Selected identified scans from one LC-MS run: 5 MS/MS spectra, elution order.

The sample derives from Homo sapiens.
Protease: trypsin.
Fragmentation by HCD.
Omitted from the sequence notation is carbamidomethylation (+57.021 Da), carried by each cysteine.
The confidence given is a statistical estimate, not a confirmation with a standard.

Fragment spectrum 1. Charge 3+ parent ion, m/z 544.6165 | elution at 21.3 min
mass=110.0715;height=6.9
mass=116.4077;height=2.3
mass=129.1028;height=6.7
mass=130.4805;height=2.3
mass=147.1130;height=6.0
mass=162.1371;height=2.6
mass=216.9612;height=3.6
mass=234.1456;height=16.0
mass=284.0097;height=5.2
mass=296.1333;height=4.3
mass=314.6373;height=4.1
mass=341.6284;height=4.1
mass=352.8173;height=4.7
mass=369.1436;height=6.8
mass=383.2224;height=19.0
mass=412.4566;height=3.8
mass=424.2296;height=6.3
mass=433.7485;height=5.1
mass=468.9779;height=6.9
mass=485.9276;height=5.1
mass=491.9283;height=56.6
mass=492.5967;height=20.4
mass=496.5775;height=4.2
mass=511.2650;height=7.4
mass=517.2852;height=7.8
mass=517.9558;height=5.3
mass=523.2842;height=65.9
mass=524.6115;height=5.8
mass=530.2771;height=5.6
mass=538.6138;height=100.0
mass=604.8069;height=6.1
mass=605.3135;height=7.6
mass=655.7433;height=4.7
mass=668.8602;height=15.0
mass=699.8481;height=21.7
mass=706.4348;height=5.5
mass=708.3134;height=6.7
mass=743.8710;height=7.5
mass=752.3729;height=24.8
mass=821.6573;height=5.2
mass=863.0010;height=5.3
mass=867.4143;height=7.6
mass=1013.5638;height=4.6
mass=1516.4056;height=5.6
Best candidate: TGHKNKVTM[+15.9949]TFHSK, 90%
Elemental formula: C70H114N22O21S
Share of listed intensity explained: 66%
Organism: Homo sapiens
Measured neutral mass: 1630.828 Da
Order not fixed by the main ion series: T1-G2, N5-V7, M9-H12
Labelled peaks: 538.6138: precursor-H2O^3+, 523.2842: precursor-CH4SO^3+, 491.9283: y12^3+, 699.8481: b12^2+, 383.2224: b7^2+, 234.1456: y2, 668.8602: y11^2+, 605.3135: y10^2+ iso1, 867.4143: y7, 110.0715: Imm-H, 129.1028: y1-H2O, 424.2296: b4, 604.8069: y10^2+, 147.1130: y1, 433.7485: b8^2+, 296.1333: b3

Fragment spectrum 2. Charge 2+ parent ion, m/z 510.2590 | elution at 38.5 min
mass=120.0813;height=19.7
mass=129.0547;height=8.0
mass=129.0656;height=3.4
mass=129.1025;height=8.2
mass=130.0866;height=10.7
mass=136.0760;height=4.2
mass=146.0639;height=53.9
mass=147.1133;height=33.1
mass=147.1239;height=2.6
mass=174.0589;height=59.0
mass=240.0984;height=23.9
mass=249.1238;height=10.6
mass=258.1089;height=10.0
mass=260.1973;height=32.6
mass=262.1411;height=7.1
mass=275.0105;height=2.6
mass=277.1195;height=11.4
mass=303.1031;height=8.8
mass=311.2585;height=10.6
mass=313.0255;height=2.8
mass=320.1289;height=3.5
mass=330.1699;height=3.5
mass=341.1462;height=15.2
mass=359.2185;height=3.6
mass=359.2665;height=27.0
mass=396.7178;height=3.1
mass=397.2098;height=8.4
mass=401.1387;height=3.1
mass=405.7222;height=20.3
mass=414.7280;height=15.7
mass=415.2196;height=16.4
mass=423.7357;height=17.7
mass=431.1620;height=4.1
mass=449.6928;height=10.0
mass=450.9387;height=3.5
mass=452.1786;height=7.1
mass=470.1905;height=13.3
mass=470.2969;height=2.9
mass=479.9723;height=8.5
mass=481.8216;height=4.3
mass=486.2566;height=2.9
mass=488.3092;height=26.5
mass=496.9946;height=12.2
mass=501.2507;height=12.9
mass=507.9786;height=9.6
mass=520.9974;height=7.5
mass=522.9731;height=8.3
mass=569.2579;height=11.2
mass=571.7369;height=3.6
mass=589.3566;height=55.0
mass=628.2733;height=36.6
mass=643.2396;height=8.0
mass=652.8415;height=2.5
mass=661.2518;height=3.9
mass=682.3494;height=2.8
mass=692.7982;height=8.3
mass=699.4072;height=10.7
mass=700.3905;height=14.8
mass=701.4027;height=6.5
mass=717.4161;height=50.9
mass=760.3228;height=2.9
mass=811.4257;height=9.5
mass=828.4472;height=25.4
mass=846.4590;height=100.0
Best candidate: [+42.0106]-MEQTEVLK, 99%
Elemental formula: C43H74N10O16S
Share of listed intensity explained: 67%
Organism: Homo sapiens
Measured neutral mass: 1018.503 Da
Order not fixed by the main ion series: none
Labelled peaks: 846.4590: y7, 174.0589: b1, 589.3566: y5, 146.0639: a1, 717.4161: y6, 147.1133: y1, 260.1973: y2, 359.2665: y3, 488.3092: y4, 828.4472: y7-H2O, 240.0984: internal EQ-H2O, 423.7357: y7^2+, 415.2196: y7-NH3^2+, 414.7280: y7-H2O^2+, 700.3905: y6-NH3, 501.2507: precursor-H2O^2+, 699.4072: y6-H2O, 130.0866: y1-NH3, 258.1089: internal EQ, 303.1031: b2, 129.1025: y1-H2O, 643.2396: b5-H2O, 431.1620: b3, 661.2518: b5, 330.1699: internal TEV, 470.2969: y4-H2O, 760.3228: b6

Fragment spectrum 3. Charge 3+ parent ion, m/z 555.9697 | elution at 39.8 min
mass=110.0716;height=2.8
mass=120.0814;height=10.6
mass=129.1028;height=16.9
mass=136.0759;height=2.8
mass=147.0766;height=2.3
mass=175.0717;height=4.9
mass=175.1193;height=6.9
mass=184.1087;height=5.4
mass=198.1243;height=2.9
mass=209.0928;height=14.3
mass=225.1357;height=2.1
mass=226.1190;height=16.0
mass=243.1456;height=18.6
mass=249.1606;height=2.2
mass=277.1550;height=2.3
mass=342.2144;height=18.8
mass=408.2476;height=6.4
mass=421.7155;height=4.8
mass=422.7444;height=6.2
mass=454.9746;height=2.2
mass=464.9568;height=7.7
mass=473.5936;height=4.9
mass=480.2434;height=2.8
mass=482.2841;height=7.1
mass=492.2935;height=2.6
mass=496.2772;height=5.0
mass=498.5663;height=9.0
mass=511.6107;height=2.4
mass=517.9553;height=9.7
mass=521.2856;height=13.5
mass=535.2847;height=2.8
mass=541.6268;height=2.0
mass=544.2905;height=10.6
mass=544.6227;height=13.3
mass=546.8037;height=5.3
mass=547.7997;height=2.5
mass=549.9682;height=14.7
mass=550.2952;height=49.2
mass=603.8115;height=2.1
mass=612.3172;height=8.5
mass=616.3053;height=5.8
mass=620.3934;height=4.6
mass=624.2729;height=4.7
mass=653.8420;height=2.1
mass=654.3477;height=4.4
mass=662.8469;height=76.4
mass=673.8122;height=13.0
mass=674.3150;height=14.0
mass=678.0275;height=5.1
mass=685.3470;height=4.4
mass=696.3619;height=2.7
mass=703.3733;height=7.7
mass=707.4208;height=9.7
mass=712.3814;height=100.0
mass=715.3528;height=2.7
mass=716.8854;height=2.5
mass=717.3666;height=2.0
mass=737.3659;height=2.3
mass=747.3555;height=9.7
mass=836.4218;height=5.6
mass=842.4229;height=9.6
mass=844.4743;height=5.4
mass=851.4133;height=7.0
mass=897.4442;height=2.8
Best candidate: NKVTMTFHSKFGIR, 99%
Elemental formula: C75H120N22O19S
Share of listed intensity explained: 62%
Organism: Homo sapiens
Measured neutral mass: 1664.887 Da
Order not fixed by the main ion series: F11-I13
Labelled peaks: 712.3814: y12^2+, 662.8469: y11^2+, 550.2952: precursor-NH3^3+, 342.2144: b3, 243.1456: b2, 226.1190: b2-NH3, 549.9682: precursor-H2O^3+, 120.0814: Imm-F, 517.9553: y13^3+, 707.4208: y6, 612.3172: y10^2+, 703.3733: y12-H2O^2+, 175.1193: y1, 422.7444: y7^2+, 844.4743: y7, 546.8037: y9^2+, 496.2772: y8^2+, 620.3934: y5, 110.0716: Imm-H, 480.2434: b8^2+, 492.2935: y4, 653.8420: y11-H2O^2+, 603.8115: y10-NH3^2+, 225.1357: b2-H2O

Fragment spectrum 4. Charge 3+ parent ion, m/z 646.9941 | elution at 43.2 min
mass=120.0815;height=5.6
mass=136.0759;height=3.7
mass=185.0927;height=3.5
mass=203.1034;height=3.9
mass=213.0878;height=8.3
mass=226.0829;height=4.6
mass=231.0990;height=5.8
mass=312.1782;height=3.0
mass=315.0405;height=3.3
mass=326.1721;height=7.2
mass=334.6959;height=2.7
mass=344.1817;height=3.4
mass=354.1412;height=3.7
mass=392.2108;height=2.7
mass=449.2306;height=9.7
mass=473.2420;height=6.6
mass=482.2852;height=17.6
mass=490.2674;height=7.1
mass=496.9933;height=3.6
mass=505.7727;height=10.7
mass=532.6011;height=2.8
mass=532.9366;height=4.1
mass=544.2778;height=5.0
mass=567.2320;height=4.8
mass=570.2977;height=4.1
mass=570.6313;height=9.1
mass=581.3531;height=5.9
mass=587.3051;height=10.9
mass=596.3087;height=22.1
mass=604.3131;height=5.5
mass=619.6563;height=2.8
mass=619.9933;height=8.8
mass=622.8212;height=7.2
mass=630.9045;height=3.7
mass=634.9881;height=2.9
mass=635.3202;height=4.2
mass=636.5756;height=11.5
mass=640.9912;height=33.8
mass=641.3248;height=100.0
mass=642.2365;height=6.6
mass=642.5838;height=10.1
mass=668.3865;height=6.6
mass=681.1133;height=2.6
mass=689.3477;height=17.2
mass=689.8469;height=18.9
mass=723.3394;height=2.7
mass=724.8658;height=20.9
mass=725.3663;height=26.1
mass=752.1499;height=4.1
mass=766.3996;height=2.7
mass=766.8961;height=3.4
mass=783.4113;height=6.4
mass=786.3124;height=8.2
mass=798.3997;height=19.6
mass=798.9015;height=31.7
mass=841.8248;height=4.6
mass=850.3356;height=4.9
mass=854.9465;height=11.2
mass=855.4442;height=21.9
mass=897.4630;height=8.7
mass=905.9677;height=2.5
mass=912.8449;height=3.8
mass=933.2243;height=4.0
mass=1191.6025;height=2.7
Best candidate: ETLFAWPDKKSNEM[+15.9949]VK, 90%
Elemental formula: C87H135N21O27S
Share of listed intensity explained: 66%
Organism: Homo sapiens
Measured neutral mass: 1937.960 Da
Order not fixed by the main ion series: E1-T2, P7-D8, S11-K16
Labelled peaks: 641.3248: precursor-NH3^3+, 640.9912: precursor-H2O^3+, 798.9015: y13^2+ iso1, 725.3663: y12^2+ iso1, 596.3087: y10^2+, 855.4442: y14^2+ iso1, 724.8658: y12^2+, 798.3997: y13^2+, 689.8469: y11^2+ iso1, 689.3477: y11^2+, 854.9465: y14^2+, 587.3051: y10-H2O^2+, 213.0878: b2-H2O, 326.1721: b3-H2O, 490.2674: y8^2+, 473.2420: b4-H2O, 231.0990: b2, 120.0815: Imm-F, 544.2778: b5-H2O, 532.9366: y13^3+ iso1, 570.2977: y14^3+, 203.1034: a2, 344.1817: b3, 766.8961: y13-CH4SO^2+ iso1, 532.6011: y13^3+, 766.3996: y13-CH4SO^2+, 723.3394: y6, 1191.6025: y10

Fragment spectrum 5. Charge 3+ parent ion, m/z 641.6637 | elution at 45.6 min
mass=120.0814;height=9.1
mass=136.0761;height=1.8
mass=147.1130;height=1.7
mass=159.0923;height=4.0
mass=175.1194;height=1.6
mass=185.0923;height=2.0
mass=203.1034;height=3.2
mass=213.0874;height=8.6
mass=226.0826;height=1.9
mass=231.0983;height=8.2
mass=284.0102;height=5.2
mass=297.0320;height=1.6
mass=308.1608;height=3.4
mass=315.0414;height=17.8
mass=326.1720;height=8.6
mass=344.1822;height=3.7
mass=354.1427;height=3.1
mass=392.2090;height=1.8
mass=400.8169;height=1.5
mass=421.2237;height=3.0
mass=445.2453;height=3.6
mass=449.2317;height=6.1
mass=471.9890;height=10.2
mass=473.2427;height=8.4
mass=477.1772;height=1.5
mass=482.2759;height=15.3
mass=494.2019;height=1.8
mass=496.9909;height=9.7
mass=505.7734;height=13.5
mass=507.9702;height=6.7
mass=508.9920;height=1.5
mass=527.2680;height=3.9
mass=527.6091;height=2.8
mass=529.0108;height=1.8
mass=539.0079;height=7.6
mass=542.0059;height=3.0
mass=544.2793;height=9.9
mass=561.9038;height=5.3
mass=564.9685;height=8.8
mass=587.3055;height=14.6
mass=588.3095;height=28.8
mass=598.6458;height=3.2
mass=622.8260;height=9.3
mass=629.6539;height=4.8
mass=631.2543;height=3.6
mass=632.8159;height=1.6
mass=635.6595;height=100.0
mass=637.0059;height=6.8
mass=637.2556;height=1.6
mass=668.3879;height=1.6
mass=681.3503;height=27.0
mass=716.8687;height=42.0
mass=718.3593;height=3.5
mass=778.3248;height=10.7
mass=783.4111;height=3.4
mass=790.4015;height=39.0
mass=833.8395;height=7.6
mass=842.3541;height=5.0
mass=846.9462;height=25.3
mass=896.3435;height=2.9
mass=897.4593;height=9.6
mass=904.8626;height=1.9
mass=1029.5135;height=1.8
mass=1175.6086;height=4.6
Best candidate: ETLFAWPDKKSNEMVK, 99%
Elemental formula: C87H135N21O26S
Share of listed intensity explained: 61%
Organism: Homo sapiens
Measured neutral mass: 1921.969 Da
Order not fixed by the main ion series: P7-V15
Labelled peaks: 635.6595: precursor-H2O^3+, 716.8687: y12^2+, 790.4015: y13^2+, 588.3095: y10^2+, 681.3503: y11^2+, 846.9462: y14^2+, 544.2793: b5-H2O, 120.0814: Imm-F, 564.9685: y14^3+, 213.0874: b2-H2O, 326.1720: b3-H2O, 473.2427: b4-H2O, 231.0983: b2, 1175.6086: y10, 159.0923: Imm-W, 527.2680: y13^3+, 344.1822: b3, 598.6458: y15^3+, 203.1034: a2, 147.1130: y1